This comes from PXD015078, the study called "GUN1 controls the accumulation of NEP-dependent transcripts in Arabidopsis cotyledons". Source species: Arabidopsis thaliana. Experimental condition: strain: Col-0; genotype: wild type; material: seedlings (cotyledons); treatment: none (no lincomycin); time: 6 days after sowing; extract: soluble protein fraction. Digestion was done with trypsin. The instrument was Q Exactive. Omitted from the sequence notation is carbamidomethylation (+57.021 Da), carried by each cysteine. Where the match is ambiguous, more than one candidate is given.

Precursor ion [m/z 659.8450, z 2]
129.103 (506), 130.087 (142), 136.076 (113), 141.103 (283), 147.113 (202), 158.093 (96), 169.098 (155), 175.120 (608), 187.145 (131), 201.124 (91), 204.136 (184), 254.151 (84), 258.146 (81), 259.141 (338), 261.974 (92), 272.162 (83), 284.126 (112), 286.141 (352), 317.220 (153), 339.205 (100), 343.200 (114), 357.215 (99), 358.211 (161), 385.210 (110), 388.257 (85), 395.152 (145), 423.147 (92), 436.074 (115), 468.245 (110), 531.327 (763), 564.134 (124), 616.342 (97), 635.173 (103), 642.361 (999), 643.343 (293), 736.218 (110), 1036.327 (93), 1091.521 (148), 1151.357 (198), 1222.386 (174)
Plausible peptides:
1) KVEEIEESVEK (0.90)
Mods: none
Molecular formula: C56H95N13O23
Calculated mass: 1317.6664 Da
Error: +6.9 ppm
Cleavages seen: 3 of 10
Measured neutral mass: 1317.675 Da
Order taken from the database: K1-V2, E4-E10
Ions assigned:
ion	m/z
y1-H2O	129.103
y1-NH3	130.087
y1	147.113
y2-H2O	258.146
b3-H2O	339.205
b3	357.215
b4-H2O	468.245
y9	1091.521